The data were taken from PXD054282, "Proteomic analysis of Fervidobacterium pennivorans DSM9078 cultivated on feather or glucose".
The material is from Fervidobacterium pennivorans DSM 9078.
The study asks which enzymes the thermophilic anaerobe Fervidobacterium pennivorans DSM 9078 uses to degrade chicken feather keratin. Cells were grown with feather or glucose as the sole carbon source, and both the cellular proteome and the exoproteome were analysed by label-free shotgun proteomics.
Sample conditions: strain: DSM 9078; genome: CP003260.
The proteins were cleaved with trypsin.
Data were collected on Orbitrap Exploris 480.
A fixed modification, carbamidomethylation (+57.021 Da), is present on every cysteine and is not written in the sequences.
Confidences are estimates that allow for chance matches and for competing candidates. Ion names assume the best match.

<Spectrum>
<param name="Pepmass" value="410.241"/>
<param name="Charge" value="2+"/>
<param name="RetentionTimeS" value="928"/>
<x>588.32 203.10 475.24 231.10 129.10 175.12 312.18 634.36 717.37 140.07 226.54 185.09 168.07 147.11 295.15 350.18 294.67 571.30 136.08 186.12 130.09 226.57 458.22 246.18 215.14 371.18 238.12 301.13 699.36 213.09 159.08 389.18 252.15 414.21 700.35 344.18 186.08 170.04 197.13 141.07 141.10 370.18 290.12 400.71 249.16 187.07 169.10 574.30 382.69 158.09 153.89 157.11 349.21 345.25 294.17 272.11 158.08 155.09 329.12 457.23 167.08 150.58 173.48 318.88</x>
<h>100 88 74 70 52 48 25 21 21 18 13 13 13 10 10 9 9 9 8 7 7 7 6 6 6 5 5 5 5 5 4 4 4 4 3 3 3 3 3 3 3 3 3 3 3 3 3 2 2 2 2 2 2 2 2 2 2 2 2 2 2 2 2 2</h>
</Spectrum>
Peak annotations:
y1 +K	147.11
y2 +V	246.18
y3 +V	345.25
y6 +GMT	634.36
b2 +GK	186.12
b6	574.30
y1-H2O	129.10
y1-NH3	130.09
y4-NH3++	215.14
b2-NH3	169.10
b5-H2O	457.23
First choice: GKGMTVVK
Match confidence: tentative
Precursor neutral mass: 818.467 Da